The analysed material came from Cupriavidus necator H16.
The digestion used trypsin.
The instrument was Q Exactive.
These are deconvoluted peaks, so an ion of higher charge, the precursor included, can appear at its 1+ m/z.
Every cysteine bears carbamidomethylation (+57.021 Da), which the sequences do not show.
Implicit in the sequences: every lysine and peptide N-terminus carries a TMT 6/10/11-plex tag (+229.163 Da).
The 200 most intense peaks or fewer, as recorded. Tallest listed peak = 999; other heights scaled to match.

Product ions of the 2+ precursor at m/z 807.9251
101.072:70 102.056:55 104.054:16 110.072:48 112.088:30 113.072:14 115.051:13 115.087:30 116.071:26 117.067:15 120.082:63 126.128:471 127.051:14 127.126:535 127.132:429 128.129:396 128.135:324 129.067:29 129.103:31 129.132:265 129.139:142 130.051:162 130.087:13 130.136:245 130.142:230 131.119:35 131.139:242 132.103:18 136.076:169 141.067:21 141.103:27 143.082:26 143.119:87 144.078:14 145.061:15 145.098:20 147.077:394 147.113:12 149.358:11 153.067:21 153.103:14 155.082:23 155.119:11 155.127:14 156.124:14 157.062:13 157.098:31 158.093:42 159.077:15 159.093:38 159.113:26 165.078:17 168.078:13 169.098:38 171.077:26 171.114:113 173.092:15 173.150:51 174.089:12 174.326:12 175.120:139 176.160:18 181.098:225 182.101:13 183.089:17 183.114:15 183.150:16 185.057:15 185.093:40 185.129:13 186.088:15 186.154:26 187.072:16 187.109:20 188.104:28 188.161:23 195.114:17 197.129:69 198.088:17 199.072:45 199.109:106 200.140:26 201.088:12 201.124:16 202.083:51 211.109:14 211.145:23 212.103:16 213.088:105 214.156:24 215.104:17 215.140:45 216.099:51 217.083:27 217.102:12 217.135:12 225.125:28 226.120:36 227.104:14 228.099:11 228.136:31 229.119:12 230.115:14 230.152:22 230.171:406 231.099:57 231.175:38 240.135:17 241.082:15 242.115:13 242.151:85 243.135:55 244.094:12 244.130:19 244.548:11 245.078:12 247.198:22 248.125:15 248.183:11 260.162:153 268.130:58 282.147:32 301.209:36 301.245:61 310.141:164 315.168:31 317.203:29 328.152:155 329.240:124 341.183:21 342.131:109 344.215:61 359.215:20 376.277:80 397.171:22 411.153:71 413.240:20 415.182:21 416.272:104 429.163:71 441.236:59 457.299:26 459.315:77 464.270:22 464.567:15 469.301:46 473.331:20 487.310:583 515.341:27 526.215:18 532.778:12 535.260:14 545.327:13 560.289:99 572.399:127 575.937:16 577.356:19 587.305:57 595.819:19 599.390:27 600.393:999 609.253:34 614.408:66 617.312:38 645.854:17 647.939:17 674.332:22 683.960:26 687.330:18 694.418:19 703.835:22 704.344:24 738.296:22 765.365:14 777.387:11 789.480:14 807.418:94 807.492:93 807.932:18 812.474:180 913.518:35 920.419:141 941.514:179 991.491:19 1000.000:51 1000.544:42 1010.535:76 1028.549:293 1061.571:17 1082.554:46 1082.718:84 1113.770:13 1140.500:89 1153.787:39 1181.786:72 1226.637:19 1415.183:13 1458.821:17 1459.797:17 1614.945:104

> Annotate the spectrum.
147.077 = y1, 260.162 = y2, 587.305 = y5, 674.332 = y6, 329.240 = b1, 416.272 = b2, 487.310 = b3, 600.393 = b4, 812.474 = b6, 941.514 = b7, 1028.549 = b8, 129.067 = y1-18, 242.151 = y2-18, 243.135 = y2-17, 469.301 = b3-18, 1010.535 = b8-18, 301.245 = a1, 459.315 = a3, 572.399 = a4, 913.518 = a7, 807.932 = parent^2+, 141.067 = int. SA-18, 157.098 = int. SP-28, 159.077 = int. SA, 171.114 = int. PT-28, 181.098 = int. PT-18, 183.150 = int. IP-28, 185.093 = int. SP, 185.129 = int. AI, 199.072 = int. ES-18, 199.109 = int. PT, 211.145 = int. IP, 213.088 = int. PD, 217.083 = int. ES, 231.099 = int. TE, 245.078 = int. DE, 310.141 = int. PTE-18, 328.152 = int. PTE, 342.131 = int. PDE, 415.182 = int. ESPT, 429.163 = int. PDES, 441.236 = int. PTEL, 526.215 = int. PDESP, 101.072 = imm Q, 102.056 = imm E, 230.171 = tag ion, 126.128 = tag reporter, 127.126 = tag reporter, 127.132 = tag reporter, 128.129 = tag reporter, 128.135 = tag reporter, 129.132 = tag reporter, 129.139 = tag reporter, 130.136 = tag reporter, 130.142 = tag reporter, 131.139 = tag reporter, 182.101 = int. PT-18 13C, 231.175 = tag ion 13C

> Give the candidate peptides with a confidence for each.
  VSAIPDESPTELQ (secure)

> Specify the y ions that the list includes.
y1, y2, y5 and y6.

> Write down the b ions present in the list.
b1, b2, b3, b4, b6, b7 and b8.